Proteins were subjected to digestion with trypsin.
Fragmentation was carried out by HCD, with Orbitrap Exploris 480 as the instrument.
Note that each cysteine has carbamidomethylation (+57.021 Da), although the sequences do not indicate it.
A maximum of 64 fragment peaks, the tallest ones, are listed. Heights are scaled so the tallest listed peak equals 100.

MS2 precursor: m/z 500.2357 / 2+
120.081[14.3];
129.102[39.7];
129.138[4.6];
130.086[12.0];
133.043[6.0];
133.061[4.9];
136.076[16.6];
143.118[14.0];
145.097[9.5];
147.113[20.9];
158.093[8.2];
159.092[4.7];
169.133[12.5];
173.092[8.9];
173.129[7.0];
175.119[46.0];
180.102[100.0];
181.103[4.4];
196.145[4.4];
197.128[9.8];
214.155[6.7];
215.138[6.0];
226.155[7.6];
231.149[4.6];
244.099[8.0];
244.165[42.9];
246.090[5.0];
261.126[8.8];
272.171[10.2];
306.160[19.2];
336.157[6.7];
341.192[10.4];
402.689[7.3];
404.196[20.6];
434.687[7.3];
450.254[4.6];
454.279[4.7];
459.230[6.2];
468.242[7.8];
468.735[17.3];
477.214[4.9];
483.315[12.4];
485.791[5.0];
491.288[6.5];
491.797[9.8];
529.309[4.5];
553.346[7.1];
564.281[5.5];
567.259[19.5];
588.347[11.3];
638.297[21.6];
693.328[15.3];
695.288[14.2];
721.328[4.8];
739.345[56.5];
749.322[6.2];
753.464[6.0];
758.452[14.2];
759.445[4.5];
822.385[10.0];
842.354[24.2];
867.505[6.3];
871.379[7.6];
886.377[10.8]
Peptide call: LM(ox)TAYCPK (99%)
Molecular formula: C43H70N10O13S2; Share of listed intensity explained: 38%; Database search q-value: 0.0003
Labelled peaks:
120.081[14.3] ?;
129.102[39.7] y1-H2O;
129.138[4.6] ?;
130.086[12.0] y1-NH3;
133.043[6.0] imm C(cam);
133.061[4.9] ?;
136.076[16.6] imm Y;
143.118[14.0] ?;
145.097[9.5] ?;
147.113[20.9] y1;
158.093[8.2] ?;
159.092[4.7] ?;
169.133[12.5] ?;
173.092[8.9] ?;
173.129[7.0] ?;
175.119[46.0] ?;
180.102[100.0] ?;
181.103[4.4] ?;
196.145[4.4] ?;
197.128[9.8] b2-CH4SO;
214.155[6.7] ?;
215.138[6.0] ?;
226.155[7.6] y2-H2O;
231.149[4.6] ?;
244.099[8.0] ?;
244.165[42.9] y2;
246.090[5.0] ?;
261.126[8.8] b2;
272.171[10.2] ?;
306.160[19.2] ?;
336.157[6.7] int(TAY);
341.192[10.4] ?;
402.689[7.3] ?;
404.196[20.6] y3;
434.687[7.3] y7-H2O(2+);
450.254[4.6] ?;
454.279[4.7] ?;
459.230[6.2] ?;
468.242[7.8] ?;
468.735[17.3] ?;
477.214[4.9] ?;
483.315[12.4] ?;
485.791[5.0] ?;
491.288[6.5] ?;
491.797[9.8] ?;
529.309[4.5] ?;
553.346[7.1] ?;
564.281[5.5] ?;
567.259[19.5] y4;
588.347[11.3] ?;
638.297[21.6] y5;
693.328[15.3] ?;
695.288[14.2] ?;
721.328[4.8] y6-H2O;
739.345[56.5] y6;
749.322[6.2] ?;
753.464[6.0] ?;
758.452[14.2] ?;
759.445[4.5] ?;
822.385[10.0] y7-CH4SO;
842.354[24.2] ?;
867.505[6.3] ?;
871.379[7.6] ?;
886.377[10.8] y7